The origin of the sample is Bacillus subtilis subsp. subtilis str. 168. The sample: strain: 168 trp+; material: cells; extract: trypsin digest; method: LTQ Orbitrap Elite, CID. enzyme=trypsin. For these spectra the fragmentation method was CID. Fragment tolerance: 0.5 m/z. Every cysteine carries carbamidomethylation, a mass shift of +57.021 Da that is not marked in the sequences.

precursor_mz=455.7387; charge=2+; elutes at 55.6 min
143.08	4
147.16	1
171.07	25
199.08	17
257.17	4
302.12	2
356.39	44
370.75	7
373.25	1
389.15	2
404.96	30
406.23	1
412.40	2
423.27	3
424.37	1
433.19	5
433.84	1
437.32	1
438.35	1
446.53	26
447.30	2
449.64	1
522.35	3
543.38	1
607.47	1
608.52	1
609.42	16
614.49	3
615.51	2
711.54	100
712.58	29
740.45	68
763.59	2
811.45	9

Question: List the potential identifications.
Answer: VAMSVFEK, 99%

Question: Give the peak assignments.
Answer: 147.16: y1, 423.27: y3, 522.35: y4, 609.42: y5, 740.45: y6, 370.75: y6++, 811.45: y7, 171.07: b2, 143.08: a2, 446.53: prec-H2O++, 424.37: y3 iso1